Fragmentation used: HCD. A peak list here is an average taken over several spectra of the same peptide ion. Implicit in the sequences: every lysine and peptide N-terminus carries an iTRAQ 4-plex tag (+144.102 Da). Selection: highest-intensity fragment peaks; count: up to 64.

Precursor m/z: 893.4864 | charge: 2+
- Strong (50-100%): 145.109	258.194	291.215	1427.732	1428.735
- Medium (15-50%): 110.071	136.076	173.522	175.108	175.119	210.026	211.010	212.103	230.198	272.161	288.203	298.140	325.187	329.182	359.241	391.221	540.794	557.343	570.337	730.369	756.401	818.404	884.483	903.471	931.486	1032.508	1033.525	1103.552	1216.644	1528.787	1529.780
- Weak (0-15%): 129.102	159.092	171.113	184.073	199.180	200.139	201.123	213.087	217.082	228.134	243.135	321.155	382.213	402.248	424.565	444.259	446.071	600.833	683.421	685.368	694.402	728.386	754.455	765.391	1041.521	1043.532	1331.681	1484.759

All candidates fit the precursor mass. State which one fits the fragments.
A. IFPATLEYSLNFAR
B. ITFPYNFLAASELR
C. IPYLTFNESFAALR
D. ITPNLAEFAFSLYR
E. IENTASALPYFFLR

Select D (ITPNLAEFAFSLYR). b and y ions matched to peaks: 3 for A, 6 for B, 6 for C, 14 for D and 4 for E.

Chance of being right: 0.99
Fragment ions:
y12 isotope	1428.74
y12	1427.73
whole tag	145.11
b1	258.19
immonium Y	136.08
y9	1103.55
y1	175.12
a1	230.20
b2	359.24
y13 isotope	1529.78
y13	1528.79
y7	903.47
precursor-H2O++	884.48
y8	1032.51
y8 isotope	1033.53
y6	756.40
PNL internal	325.19
b4	570.34
y10	1216.64
y5	685.37
b5	683.42
b6	754.46
y2-NH3	321.16